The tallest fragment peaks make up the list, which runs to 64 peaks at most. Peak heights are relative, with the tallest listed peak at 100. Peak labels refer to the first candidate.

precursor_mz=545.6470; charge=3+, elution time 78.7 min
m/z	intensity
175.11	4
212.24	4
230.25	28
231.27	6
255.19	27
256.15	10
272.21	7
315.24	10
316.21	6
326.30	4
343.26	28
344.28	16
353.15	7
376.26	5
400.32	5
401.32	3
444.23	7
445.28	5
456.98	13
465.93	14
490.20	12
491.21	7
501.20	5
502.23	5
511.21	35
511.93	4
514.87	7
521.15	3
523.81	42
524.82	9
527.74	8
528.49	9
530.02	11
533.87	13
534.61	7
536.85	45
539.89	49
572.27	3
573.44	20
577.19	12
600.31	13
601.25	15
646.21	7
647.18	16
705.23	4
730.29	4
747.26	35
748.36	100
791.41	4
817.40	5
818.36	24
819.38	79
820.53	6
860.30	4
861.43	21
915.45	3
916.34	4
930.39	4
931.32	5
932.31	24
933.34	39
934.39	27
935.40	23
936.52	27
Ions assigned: 376.26 = y1 +K(+229.16) | 490.20 = y2 +N | 577.19 = y3 +S | 818.36 = y5 +LQ | 647.18 = y9 2+ | 343.26 = b1 +(+229.16)-I | 730.29 = b4 +WNS | 817.40 = b5 +S | 930.39 = b6 +L | 465.93 = b6 2+ | 530.02 = b7 2+ +Q | 573.44 = b8 2+ +S | 511.21 = b2-H2O | 456.98 = b6-H2O 2+ | 315.24 = a1 | 539.89 = parent-H2O 3+
Shortlist:
#1 (+229.16)-IWNSSLQSNK(+229.16), 0.99
Modifications: a TMT 6/10/11-plex tag on the N-terminus and a TMT 6/10/11-plex tag on K10
Molecular formula: C67[13C]8H121N17[15N]2O21
Theoretical neutral mass: 1633.9194 Da
Precursor mass error: -0.1 ppm
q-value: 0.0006
Source protein: Carnitine O-acetyltransferase (Crat, P47934)
Protein positions: 236-245
Species: Mus musculus
Observed mass: 1633.919 Da
Order taken from the database: W2-S4

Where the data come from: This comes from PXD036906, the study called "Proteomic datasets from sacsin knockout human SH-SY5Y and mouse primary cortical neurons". The sample under study is from Mus musculus. Digestion protease: trypsin. Fragmentation mode: CID. Expect fragment mass errors of up to 0.5 m/z.